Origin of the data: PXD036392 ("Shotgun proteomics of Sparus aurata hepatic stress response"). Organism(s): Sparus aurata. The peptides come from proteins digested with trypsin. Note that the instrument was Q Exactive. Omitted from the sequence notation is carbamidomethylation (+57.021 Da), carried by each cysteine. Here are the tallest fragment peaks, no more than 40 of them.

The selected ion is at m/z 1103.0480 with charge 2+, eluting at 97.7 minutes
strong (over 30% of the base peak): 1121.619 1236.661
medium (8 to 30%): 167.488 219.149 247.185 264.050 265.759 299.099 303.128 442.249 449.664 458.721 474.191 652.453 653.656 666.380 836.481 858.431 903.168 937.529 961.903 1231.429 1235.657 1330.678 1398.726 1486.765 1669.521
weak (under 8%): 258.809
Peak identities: y6 = 666.380, y8 = 836.481, y9 = 937.529, y11 = 1121.619, y12 = 1235.657, y13 = 1398.726, a2 = 219.149, internal SNT = 303.128, y12 isotope = 1236.661
Top hit: VFSNTGNSYNPSTGIFTATVK - 0.90
Mods: none | Elemental formula: C98H149N25O33 | Error: +2.9 ppm | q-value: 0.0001 | Source protein: C1q domain-containing protein (LOC115576181, A0A671XYN3) | Species: Sparus aurata